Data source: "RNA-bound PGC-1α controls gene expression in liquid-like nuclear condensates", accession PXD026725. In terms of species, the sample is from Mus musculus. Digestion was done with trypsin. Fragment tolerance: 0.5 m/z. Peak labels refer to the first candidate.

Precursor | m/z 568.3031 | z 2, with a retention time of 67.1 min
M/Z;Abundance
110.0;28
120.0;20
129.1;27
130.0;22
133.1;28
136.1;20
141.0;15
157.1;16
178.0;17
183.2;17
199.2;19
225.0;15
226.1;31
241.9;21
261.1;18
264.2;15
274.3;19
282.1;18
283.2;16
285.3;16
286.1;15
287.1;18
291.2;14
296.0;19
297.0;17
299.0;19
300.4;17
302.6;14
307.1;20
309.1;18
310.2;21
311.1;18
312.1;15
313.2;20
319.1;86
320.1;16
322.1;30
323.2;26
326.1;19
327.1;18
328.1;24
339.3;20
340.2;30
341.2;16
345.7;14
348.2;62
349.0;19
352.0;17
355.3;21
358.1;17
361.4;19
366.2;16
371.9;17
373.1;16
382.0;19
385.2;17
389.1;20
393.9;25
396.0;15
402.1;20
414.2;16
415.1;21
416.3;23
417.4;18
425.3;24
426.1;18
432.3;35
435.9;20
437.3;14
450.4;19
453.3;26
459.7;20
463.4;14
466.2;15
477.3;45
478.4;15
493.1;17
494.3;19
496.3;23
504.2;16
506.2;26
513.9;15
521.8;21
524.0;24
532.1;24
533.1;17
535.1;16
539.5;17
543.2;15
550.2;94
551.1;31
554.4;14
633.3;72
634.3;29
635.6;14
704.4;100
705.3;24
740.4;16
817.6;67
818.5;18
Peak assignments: y6 = 704.4, y7 +I = 817.6, b4 = 432.3, b4-H2O = 414.2, b4-NH3 = 415.1, a1 = 120.0, a3 = 291.2, y3 or b3 = 319.1, y6 M+1 = 705.3, y7 M+1 = 818.5
Ranking:
  M[Oxidation]GNITKRGSR, probability 95%
Calculated mass: 1134.5928 Da
Matched intensity: 17%
Protein: Ankyrin repeat domain-containing protein 61 (Ankrd61, Q9CQM6)
Species: Mus musculus
Order not fixed by the main ion series: M1-N3, T5-R10